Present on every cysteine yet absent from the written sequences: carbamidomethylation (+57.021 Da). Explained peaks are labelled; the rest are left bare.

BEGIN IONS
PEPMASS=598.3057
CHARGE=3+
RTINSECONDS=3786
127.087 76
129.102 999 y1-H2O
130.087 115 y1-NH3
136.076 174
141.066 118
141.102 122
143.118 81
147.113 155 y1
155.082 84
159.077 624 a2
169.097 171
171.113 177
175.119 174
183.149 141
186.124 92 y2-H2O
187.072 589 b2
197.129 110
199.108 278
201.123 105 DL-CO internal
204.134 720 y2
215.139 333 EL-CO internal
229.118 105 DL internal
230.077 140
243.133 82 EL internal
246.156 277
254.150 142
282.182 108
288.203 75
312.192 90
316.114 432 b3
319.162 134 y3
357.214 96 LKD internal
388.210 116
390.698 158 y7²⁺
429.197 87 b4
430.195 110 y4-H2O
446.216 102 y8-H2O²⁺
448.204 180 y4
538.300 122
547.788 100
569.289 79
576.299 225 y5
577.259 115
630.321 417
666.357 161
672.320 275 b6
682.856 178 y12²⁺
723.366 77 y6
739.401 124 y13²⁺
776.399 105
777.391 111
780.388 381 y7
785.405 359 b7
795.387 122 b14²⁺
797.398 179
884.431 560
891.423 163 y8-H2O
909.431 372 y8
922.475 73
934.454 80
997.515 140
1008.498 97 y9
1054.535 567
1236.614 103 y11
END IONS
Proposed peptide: DAELKDLVEGFKEDGK
Confidence: 99%
Other candidates: nothing close
PTMs: none | Precursor error: +3.5 ppm | Explained intensity: 58% | Protein's organism: Myxococcus xanthus | Observed mass: 1791.895 Da | Residues whose order the peaks leave open: D1-A2

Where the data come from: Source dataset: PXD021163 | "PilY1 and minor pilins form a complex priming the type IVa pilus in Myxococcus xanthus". The sample originates from Myxococcus xanthus DK 1622. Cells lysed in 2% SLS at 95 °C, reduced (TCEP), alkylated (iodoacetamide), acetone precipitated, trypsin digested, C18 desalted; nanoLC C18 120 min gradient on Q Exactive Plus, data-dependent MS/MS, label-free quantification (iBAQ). Conditions of this sample: strain: DK1622 derivative. Proteins were proteolysed with trypsin.